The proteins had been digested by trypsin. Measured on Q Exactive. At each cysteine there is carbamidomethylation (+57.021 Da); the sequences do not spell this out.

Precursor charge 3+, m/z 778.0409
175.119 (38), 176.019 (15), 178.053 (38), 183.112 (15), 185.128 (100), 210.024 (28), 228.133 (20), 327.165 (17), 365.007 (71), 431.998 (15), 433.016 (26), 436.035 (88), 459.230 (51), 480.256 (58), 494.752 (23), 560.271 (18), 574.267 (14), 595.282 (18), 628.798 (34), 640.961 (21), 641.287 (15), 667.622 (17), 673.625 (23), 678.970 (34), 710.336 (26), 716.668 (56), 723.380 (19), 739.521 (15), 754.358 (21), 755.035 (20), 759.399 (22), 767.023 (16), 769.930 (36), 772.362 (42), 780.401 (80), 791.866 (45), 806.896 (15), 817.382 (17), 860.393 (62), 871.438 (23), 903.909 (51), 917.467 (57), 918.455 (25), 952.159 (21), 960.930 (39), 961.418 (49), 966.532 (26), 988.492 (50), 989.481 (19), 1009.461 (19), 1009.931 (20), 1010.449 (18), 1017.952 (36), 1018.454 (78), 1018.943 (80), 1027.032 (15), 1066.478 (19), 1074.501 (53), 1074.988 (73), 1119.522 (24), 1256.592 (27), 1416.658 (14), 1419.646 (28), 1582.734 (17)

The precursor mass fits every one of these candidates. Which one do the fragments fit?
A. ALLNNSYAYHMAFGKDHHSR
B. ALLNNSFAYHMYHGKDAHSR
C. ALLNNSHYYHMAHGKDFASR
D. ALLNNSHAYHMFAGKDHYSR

Option: C; peptide: ALLNNSHYYHMAHGKDFASR. Matches (b and y ions) = 7 for A, 7 for B, 23 for C and 9 for D.

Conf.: confident
Peak labels:
m/z 175.119: y1
m/z 185.128: b2
m/z 228.133: int(LN)
m/z 459.230: y8²⁺
m/z 480.256: y4
m/z 494.752: y9²⁺
m/z 560.271: y10²⁺
m/z 595.282: y5
m/z 628.798: y11²⁺
m/z 678.970: y17³⁺
m/z 710.336: y12²⁺
m/z 716.668: y18³⁺
m/z 723.380: y6
m/z 754.358: y19³⁺
m/z 772.362: parent-NH3³⁺
m/z 780.401: y7
m/z 791.866: y13²⁺
m/z 860.393: y14²⁺
m/z 903.909: y15²⁺
m/z 917.467: y8
m/z 960.930: y16²⁺
m/z 988.492: y9
m/z 1017.952: y17²⁺
m/z 1018.454: y17²⁺ 13C
m/z 1074.501: y18²⁺
m/z 1119.522: y10
m/z 1256.592: y11
m/z 1419.646: y12
m/z 1582.734: y13